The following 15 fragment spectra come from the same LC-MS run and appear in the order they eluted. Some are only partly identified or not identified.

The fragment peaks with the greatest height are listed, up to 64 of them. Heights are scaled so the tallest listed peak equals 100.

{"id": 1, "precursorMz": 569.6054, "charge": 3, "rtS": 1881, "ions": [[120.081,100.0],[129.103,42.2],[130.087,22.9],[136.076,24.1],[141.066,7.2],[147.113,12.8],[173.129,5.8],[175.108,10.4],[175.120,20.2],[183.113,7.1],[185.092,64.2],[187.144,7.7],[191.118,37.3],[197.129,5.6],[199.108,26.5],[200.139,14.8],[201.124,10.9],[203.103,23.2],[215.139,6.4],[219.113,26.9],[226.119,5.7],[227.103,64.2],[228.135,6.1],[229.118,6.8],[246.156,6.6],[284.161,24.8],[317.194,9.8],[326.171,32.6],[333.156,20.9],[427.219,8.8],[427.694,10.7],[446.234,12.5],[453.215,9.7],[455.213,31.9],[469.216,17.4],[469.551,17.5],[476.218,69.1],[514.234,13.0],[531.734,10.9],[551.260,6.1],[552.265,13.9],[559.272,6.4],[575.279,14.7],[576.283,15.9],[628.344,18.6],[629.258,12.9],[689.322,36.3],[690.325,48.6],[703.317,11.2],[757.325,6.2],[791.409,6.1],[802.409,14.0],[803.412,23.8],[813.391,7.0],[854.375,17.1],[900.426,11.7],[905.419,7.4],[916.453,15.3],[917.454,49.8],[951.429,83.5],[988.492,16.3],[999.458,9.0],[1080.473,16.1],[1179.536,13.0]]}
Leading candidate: TTVPEVEPPQDSHS(+27.99)R (confidence 0.45); else TTVPEVEPPQDS(+27.99)HSR (confidence 0.45)
The peaks do not settle the modification site.
Neutral mass: 1705.794 Da
Labelled peaks (first sequence):
951.429,y(8)
476.218,y(8)^2+
185.092,b(2)-18
326.171,internal VPE
455.213,internal PEVE
284.161,b(3)-18
203.103,b(2)
175.120,y(1)
469.551,y(12)^3+ isotope
469.216,y(12)^3+
854.375,y(7)
1080.473,y(9)
552.265,internal PEVEP
1179.536,y(10)
514.234,y(4)
629.258,y(5)
703.317,y(12)^2+
531.734,y(9)-18^2+
427.694,y(7)^2+
175.108,a(2)
427.219,internal TVPE
757.325,y(6)

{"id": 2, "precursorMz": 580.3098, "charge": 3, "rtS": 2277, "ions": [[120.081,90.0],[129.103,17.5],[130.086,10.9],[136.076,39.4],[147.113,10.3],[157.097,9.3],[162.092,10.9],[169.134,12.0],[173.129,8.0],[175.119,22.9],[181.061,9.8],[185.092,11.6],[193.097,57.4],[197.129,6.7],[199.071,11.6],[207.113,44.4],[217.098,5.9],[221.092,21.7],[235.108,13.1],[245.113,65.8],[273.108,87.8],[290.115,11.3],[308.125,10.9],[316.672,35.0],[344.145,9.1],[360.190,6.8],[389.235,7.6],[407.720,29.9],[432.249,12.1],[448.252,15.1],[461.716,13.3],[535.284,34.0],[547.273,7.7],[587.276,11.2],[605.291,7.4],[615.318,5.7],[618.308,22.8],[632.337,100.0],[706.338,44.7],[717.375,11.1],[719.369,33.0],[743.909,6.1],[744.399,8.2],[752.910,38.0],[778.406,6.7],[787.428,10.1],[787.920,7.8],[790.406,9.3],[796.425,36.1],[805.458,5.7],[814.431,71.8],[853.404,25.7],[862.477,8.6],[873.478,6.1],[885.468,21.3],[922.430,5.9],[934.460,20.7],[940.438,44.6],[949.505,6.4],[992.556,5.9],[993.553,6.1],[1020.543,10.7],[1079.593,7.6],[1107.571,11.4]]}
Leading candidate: FSSSR(+14.02)LLGSASPSSSVR (confidence 0.80)
Neutral mass: 1737.908 Da
Labelled peaks:
632.337,y(6)
120.081,Imm-F
207.113,a(2)
752.910,y(15)^2+
796.425,y(16)^2+
316.672,y(6)^2+
535.284,y(5)
719.369,y(7)
175.119,y(1)
934.460,y(10)
448.252,y(4)
235.108,b(2)
185.092,internal SP
1107.571,b(11)
1020.543,b(10)
157.097,internal SP-28
790.406,y(8)
862.477,b(8)
744.399,y(15)-17^2+
1079.593,a(11)
360.190,y(7)^2+
949.505,b(9)
993.553,a(10) isotope
743.909,y(15)-18^2+
217.098,b(2)-18
992.556,a(10)
805.458,b(7)

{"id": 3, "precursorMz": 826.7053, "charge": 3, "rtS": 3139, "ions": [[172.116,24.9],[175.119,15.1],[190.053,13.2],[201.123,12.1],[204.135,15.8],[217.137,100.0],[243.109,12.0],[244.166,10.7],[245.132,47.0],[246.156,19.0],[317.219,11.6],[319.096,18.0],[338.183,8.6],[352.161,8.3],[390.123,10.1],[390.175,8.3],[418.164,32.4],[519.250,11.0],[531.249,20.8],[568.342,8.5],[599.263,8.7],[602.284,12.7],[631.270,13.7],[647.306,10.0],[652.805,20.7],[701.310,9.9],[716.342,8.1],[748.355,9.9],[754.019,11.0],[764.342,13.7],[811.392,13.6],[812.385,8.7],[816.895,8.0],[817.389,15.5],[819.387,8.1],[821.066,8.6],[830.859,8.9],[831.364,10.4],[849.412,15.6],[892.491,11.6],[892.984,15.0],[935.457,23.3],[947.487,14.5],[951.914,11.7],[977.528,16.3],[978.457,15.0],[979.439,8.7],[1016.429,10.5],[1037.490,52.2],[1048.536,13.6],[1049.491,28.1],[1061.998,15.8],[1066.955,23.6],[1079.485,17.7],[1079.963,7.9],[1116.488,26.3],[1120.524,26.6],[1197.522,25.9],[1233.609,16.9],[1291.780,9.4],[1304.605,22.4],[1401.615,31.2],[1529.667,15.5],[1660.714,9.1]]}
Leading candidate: MIVTENQMQGFC(+57.02)PESEEKYR at M+2 (confidence 0.99)
Cleavages seen: 12 of 19; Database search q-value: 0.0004; Neutral mass: 2477.094 Da (M+2 peak)
Labelled peaks:
217.137,a(2)
1037.490,y(8)
245.132,b(2)
1401.615,y(11)
1116.488,y(18)^2+
1197.522,y(9)
1066.955,y(17)^2+
1529.667,y(12)
175.119,y(1)
811.392,y(6)
951.914,y(15)^2+
519.250,y(8)^2+
1016.429,y(16)^2+
831.364,y(13)^2+ isotope
701.310,y(11)^2+
1660.714,y(13)
830.859,y(13)^2+
599.263,y(9)^2+
338.183,y(2)

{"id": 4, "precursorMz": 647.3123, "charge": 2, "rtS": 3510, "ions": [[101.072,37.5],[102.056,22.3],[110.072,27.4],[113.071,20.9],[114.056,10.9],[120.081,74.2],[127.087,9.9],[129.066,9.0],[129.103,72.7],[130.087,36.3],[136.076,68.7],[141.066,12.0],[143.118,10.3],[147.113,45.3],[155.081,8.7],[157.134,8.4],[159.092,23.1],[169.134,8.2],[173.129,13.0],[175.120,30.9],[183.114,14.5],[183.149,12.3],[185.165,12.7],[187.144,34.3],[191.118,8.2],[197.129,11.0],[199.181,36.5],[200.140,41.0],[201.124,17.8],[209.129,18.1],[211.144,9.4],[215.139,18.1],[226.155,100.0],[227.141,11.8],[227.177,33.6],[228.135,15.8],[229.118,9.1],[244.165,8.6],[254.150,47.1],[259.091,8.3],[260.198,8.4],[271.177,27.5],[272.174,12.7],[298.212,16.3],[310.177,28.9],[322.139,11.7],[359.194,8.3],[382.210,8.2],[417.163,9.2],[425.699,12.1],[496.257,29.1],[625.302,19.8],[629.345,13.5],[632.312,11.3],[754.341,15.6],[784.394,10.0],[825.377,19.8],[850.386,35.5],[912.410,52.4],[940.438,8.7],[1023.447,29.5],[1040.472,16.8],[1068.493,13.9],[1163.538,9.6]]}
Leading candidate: (+26.02)-NLQSAEEWYK (confidence 0.90)
Cleavages seen: 9 of 9; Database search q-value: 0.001; Neutral mass: 1292.610 Da
Labelled peaks:
226.155,a(2)
129.103,y(1)-18
136.076,Imm-Y
912.410,y(7)
254.150,b(2)
147.113,y(1)
101.072,Imm-Q
130.087,y(1)-17
1023.447,y(8)-17
496.257,y(3)
310.177,y(2)
159.092,Imm-W
102.056,Imm-E
113.071,a(1)
825.377,y(6)
625.302,y(4)
1040.472,y(8)
754.341,y(5)
141.066,b(1)
417.163,internal SAEE
382.210,b(3)

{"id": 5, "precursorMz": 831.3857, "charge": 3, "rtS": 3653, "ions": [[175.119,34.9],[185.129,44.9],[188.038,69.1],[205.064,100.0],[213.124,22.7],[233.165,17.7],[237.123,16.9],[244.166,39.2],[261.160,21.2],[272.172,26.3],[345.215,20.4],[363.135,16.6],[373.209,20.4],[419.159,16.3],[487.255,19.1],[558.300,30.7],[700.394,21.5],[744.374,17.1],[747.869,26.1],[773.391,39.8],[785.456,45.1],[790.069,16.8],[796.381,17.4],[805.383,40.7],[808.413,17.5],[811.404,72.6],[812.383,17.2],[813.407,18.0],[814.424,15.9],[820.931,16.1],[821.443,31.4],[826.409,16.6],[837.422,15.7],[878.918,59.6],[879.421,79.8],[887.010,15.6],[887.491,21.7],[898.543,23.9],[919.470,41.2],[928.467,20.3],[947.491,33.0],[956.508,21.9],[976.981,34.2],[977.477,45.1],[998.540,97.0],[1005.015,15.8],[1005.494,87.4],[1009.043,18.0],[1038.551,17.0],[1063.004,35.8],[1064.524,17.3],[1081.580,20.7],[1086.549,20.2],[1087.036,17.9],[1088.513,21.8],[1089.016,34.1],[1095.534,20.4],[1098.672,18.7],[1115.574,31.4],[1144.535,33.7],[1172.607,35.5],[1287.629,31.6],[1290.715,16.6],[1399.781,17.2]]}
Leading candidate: GM(+15.99)YDGPVFDLTTT(+79.97)PKGGTPAGSAR (confidence 0.80)
Neutral mass: 2491.135 Da
Labelled peaks:
205.064,b(2)
998.540,y(11)
1005.494,y(20)^2+
879.421,y(17)^2+ isotope
878.918,y(17)^2+
977.477,y(19)^2+ isotope
805.383,y(16)^2+
773.391,y(9)
1063.004,y(21)^2+
175.119,y(1)
976.981,y(19)^2+
1144.535,y(22)^2+
558.300,y(6)
747.869,y(15)^2+
956.508,y(20)-98^2+
1081.580,y(12)-98
796.381,y(16)-18^2+
419.159,b(4)-64

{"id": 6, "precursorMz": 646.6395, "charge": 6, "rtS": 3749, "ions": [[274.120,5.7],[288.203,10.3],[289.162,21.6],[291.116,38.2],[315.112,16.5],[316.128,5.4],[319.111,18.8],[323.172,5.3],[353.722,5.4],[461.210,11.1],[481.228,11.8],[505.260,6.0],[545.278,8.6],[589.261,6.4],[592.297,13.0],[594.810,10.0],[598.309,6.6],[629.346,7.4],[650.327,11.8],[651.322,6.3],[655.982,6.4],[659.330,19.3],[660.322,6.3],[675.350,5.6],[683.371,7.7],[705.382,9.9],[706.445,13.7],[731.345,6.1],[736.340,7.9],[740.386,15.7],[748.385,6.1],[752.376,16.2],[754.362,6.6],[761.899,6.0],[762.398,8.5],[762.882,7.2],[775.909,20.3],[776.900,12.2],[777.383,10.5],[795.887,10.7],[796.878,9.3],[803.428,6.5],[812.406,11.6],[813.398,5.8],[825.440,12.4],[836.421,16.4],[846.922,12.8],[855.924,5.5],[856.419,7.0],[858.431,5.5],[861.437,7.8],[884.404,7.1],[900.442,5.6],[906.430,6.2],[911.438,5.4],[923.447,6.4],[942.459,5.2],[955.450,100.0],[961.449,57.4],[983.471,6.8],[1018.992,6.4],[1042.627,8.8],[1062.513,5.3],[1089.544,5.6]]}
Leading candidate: GPC(+57.02)VAVLEDHDKHVFGGFASC(+57.02)SWEVKPQFQGDNR at M+1 (confidence 0.90)
Cleavages seen: 13 of 33; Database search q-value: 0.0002; Neutral mass: 3873.793 Da (M+1 peak)
Labelled peaks:
961.449,y(8)
289.162,y(2)
659.330,y(11)^2+
315.112,b(3)
752.376,y(12)^2+
481.228,y(8)^2+
650.327,y(11)-18^2+
461.210,y(4)
795.887,y(13)^2+
594.810,y(10)^2+
545.278,y(9)^2+
736.340,y(6)
983.471,b(18)^2+
655.982,b(18)^3+
1018.992,b(19)^2+
1089.544,y(9)
1062.513,b(20)^2+

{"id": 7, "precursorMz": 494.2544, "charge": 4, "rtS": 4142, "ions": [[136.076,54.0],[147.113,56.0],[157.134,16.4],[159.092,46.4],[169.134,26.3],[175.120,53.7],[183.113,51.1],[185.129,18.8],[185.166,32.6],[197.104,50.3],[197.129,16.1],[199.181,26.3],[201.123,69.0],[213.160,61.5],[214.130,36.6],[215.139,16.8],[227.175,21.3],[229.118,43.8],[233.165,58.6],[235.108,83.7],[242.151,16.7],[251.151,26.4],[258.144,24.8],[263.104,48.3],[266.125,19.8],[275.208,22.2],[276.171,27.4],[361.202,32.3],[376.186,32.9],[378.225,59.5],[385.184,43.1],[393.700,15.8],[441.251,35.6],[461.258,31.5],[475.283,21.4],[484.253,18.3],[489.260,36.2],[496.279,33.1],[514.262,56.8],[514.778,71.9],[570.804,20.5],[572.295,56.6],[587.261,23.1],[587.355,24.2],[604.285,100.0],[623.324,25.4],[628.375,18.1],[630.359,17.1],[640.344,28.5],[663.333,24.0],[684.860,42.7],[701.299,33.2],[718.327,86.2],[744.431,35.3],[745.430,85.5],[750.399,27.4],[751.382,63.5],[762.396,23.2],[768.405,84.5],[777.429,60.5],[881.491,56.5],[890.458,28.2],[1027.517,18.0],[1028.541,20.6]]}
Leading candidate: GRFQDNLDFIQW(+31.99)FKK (confidence 0.90)
Cleavages seen: 12 of 14; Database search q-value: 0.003; Neutral mass: 1972.988 Da
Labelled peaks:
604.285,b(5)
718.327,b(6)
768.405,y(5)
514.778,y(7)^2+
751.382,y(5)-17
572.295,y(8)^2+
881.491,y(6)
147.113,y(1)
197.104,b(2)-17
159.092,Imm-W
214.130,b(2)
489.260,b(4)
441.251,y(6)^2+
701.299,b(6)-17
376.186,internal LDF
361.202,b(3)
640.344,y(4)
623.324,y(4)-17
587.261,b(5)-17
275.208,y(2)

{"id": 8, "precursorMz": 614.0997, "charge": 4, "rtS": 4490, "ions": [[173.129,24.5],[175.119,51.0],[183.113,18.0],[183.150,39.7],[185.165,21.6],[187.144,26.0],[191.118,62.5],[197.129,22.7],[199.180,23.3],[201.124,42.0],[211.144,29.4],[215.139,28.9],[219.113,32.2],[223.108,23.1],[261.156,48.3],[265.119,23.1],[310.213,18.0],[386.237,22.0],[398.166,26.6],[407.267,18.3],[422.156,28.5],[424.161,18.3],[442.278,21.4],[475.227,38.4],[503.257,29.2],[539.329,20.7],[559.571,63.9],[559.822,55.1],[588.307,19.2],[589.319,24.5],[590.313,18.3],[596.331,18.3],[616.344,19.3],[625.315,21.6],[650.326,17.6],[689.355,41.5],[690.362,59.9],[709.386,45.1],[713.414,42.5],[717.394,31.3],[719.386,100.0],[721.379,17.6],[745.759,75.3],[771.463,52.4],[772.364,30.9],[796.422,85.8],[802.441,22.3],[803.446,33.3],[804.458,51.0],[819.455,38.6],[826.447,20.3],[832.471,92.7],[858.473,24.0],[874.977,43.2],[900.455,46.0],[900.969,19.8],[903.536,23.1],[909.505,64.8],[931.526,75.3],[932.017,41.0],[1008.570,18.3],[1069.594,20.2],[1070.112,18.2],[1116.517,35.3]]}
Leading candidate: unknown
Neutral mass: 2452.370 Da

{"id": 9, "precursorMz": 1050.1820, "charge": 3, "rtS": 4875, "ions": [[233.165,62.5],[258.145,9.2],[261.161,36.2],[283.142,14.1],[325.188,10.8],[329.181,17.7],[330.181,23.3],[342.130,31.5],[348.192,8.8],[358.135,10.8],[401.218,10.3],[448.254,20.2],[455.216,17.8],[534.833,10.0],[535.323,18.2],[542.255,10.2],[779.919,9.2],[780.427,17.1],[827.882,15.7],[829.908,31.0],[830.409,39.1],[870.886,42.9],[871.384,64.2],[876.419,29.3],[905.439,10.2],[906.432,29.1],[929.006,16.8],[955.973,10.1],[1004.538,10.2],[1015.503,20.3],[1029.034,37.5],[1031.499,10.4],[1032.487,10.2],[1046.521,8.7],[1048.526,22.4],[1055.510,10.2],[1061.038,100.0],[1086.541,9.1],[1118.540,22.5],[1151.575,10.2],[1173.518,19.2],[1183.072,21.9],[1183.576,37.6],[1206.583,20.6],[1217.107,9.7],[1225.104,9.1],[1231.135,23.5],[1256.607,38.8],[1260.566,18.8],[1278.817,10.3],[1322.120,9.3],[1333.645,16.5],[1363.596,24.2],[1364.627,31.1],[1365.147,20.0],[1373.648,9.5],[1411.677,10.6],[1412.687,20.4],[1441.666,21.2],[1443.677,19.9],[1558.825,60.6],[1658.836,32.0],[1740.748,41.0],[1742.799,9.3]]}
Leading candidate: LFSASEFEDPLVGEDTERANSM(+15.99)GLFLQK at M+2 (confidence 0.90)
Cleavages seen: 10 of 27; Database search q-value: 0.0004; Neutral mass: 3147.524 Da (M+2 peak)
Labelled peaks:
1061.038,y(19)^2+
233.165,a(2)
1256.607,y(22)^2+
1183.576,y(21)^2+ isotope
1029.034,y(19)-64^2+
261.161,b(2)
342.130,internal EDP
1364.627,y(24)^2+
906.432,y(16)^2+
330.181,b(3)-18
1118.540,y(20)^2+
1183.072,y(21)^2+
1443.677,y(26)^2+
535.323,y(4)
455.216,internal EDPL
1411.677,y(26)-64^2+
401.218,b(4)-18
955.973,y(17)^2+
258.145,y(2)-17
348.192,b(3)

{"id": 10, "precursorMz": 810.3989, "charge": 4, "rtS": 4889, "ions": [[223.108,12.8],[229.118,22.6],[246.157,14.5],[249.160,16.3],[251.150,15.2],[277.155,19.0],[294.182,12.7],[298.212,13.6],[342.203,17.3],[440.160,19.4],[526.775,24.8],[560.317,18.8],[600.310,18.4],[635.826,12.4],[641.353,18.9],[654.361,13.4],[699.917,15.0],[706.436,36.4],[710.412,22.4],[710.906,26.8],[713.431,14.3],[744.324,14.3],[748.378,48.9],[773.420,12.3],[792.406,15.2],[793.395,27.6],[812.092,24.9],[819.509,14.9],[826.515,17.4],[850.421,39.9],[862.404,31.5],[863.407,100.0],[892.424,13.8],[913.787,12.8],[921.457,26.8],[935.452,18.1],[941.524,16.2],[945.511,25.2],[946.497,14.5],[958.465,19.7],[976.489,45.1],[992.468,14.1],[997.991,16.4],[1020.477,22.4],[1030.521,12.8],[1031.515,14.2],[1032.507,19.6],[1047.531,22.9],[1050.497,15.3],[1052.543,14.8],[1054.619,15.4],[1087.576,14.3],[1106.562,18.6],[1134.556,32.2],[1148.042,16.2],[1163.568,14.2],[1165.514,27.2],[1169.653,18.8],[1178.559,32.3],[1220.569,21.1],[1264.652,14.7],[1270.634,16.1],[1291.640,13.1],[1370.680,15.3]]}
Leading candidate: LSYAEM(+15.99)AEDYPRYPDIHDLDLTLLNPR at M+2 (confidence 0.85)
Cleavages seen: 5 of 26; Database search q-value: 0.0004; Neutral mass: 3237.566 Da (M+2 peak)
Labelled peaks:
958.465,y(24)^3+
1169.653,y(10)
826.515,y(7)
1054.619,y(9)
713.431,y(6)

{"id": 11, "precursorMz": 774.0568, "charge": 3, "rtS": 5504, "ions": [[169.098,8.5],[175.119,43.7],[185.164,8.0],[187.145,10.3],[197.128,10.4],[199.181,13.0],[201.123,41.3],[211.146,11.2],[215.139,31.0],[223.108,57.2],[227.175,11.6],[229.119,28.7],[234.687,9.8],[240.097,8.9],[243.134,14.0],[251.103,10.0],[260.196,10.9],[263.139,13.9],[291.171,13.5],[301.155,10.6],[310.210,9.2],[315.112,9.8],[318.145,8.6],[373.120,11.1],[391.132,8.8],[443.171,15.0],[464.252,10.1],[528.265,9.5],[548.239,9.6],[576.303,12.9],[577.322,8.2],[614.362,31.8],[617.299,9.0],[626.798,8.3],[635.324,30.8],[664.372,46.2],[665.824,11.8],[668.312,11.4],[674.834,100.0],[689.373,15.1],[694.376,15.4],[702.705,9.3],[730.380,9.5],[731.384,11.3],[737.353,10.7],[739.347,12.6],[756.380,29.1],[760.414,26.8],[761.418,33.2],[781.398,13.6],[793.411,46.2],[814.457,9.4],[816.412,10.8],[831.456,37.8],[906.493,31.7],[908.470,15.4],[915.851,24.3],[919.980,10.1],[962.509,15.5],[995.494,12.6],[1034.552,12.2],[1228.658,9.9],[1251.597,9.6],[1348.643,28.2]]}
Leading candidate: LLC(+57.02)ETLLEPGC(+57.02)QLESLW(+31.99)VK (confidence 0.85)
Cleavages seen: 11 of 18; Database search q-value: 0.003; Neutral mass: 2319.149 Da
Labelled peaks:
674.834,y(11)^2+
793.411,y(6)
664.372,y(5)
906.493,y(7)
1348.643,y(11)
443.171,internal PGC(+57.02)Q
199.181,a(2)
739.347,y(12)^2+
1034.552,y(8)
665.824,y(11)-18^2+
227.175,b(2)
464.252,y(3)
315.112,internal PGC(+57.02)
1251.597,y(10)
730.380,b(6)
617.299,b(5)

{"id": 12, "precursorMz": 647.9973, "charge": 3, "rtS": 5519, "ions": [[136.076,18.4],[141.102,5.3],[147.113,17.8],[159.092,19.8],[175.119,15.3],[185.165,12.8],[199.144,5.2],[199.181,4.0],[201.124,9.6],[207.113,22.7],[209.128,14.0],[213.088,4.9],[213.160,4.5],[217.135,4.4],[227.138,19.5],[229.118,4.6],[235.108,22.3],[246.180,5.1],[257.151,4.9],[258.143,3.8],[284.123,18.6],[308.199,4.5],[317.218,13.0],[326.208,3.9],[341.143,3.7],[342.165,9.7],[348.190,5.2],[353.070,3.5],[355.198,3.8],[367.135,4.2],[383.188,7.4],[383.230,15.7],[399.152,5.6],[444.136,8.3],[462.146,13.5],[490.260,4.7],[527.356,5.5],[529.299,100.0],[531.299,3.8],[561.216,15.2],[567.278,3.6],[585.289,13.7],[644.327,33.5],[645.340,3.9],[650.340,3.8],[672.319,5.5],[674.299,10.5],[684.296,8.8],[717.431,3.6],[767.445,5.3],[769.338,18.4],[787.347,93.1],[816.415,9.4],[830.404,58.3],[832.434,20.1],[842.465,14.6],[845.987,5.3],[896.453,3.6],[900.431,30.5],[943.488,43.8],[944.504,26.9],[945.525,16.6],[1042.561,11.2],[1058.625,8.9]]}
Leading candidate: (+26.02)-ISVGSDSDLVIWDPDAVK (confidence 0.90)
Cleavages seen: 14 of 17; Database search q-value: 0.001; Neutral mass: 1940.970 Da
Labelled peaks:
529.299,y(5)
787.347,b(8)
830.404,y(7)
943.488,y(8)
644.327,y(6)
900.431,b(9)
159.092,Imm-W
227.138,b(2)
284.123,internal PDA
769.338,b(8)-18
147.113,y(1)
383.230,b(4)
209.128,b(2)-18
585.289,b(6)
317.218,y(3)
185.165,internal LV-28
1042.561,y(9)
201.124,internal DL-28
399.152,internal DPDA
672.319,b(7)
199.144,a(2)
246.180,y(2)
213.088,internal DP
229.118,internal DL
308.199,b(3)-18
213.160,internal LV
326.208,b(3)
567.278,b(6)-18

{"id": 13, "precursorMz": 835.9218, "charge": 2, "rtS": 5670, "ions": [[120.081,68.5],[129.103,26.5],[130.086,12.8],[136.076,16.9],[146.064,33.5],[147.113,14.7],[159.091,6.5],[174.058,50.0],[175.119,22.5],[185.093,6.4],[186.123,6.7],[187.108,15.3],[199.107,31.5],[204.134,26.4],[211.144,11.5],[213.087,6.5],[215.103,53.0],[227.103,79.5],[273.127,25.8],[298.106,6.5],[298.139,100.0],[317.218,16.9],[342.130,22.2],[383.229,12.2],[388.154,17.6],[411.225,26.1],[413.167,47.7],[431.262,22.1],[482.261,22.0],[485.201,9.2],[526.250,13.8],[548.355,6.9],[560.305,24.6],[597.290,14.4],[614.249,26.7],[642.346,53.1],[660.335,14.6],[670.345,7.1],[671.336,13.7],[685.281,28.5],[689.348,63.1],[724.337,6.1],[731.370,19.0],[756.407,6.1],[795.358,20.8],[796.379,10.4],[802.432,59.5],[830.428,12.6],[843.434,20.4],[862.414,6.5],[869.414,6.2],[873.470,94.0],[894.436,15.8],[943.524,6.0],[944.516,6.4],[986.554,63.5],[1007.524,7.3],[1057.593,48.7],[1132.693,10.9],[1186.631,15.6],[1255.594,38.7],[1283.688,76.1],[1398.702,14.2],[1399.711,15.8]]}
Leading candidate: (+26.02)-M(+15.99)VDPEKPQLGMIDR (confidence 0.40)
Neutral mass: 1669.829 Da
Labelled peaks:
1283.688,y(11)
642.346,y(11)^2+
174.058,b(1)
1057.593,y(9)
146.064,a(1)
614.249,b(5)
273.127,b(2)
175.119,y(1)
342.130,internal DPE
388.154,b(3)
1399.711,y(12) isotope
1186.631,y(10)
1398.702,y(12)
485.201,b(4)
724.337,b(6)-18

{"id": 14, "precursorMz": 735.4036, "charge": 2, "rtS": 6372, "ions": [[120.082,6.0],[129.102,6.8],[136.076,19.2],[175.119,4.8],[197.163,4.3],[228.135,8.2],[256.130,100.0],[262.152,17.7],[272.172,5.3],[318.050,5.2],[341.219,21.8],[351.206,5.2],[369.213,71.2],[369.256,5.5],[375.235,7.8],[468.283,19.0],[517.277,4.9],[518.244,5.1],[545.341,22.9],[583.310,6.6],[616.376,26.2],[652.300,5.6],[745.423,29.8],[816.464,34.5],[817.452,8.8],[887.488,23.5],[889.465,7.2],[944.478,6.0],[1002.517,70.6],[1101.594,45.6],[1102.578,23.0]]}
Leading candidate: (+27.99)-NLLVDAAEAGLLSR (confidence 0.90)
Cleavages seen: 11 of 13; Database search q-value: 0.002; Neutral mass: 1468.793 Da
Labelled peaks:
256.130,b(2)
369.213,b(3)
1002.517,y(10)
1101.594,y(11)
816.464,y(8)
745.423,y(7)
616.376,y(6)
887.488,y(9)
545.341,y(5)
341.219,a(3)
468.283,b(4)
262.152,y(2)
228.135,a(2)
375.235,y(3)
583.310,b(5)
351.206,b(3)-18
175.119,y(1)

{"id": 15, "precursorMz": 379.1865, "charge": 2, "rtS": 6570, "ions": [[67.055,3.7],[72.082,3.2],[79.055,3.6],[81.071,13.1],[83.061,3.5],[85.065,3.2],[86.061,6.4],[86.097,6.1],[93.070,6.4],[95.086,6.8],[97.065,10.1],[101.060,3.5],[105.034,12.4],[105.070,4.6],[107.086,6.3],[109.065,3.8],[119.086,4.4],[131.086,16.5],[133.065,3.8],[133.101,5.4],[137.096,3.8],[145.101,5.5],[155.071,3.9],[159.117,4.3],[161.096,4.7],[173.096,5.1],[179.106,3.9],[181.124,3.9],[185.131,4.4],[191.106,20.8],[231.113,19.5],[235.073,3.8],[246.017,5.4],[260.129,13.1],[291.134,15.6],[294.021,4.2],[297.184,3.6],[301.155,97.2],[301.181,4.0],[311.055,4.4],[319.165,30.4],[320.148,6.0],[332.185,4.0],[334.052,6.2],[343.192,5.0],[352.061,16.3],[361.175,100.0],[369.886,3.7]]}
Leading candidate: unknown
Neutral mass: 756.358 Da

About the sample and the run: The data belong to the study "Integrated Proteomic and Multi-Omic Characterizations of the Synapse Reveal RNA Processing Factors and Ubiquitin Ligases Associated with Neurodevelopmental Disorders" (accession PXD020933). Organisms in this study: Homo sapiens and Mus musculus. The study maps the composition of the excitatory synapse by proteomics of postsynaptic density (PSD) preparations from human iPSC-derived induced neurons and third-trimester fetal human cortex. It also maps the interactors of the neurodevelopmental disorder proteins CUL3 and DDX3X by immunoprecipitation from adult mouse cortex, with IgG as control. Protein cleavage by trypsin. Which instrument and fragmentation? Q Exactive and HCD.